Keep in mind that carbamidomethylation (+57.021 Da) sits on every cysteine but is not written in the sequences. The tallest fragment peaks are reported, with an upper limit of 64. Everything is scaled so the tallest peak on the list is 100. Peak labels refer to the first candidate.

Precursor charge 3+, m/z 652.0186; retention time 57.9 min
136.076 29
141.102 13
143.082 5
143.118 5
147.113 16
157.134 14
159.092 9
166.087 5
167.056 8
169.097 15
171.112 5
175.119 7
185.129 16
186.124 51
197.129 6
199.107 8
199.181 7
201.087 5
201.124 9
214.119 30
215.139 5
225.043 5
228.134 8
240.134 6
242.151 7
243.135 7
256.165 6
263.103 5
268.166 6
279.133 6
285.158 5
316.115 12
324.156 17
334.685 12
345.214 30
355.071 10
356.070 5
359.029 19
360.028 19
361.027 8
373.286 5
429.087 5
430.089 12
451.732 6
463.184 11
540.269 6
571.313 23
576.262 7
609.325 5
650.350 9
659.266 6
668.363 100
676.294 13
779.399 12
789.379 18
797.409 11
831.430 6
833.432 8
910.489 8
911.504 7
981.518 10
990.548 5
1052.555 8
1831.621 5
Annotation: 147.113 y1 | 345.214 y3 | 571.313 y5 | 668.363 y6 | 334.685 y6^2 | 797.409 y7 | 910.489 y8 | 981.518 y9 | 1052.555 y10 | 214.119 b2 | 676.294 b6 | 789.379 b7 | 650.350 y6-18 | 779.399 y7-18 | 659.266 b6-17 | 186.124 a2 | 143.082 int AA | 157.134 int AI-28 | 171.112 int PT-28 | 185.129 int AI | 199.107 int PT | 201.087 int EA | 215.139 int LE-28 | 243.135 int LE | 256.165 int LAA | 263.103 int FD | 316.115 int DEA | 324.156 int EPP | 463.184 int FDEA
Call: NVFDEAILAALEPPEPTK, high
Molecular formula: C89H140N20O29; Error: +12.5 ppm; Bonds covered: 11 of 17; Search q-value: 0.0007; Order not fixed by the main ion series: N1-V2, F3-A6, P14-E15, P16-T17

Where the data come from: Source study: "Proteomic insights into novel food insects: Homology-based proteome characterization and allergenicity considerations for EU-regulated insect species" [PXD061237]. Experimental condition: material: dried whole insect powder. Cleaved with trypsin. Recorded on Q Exactive HF.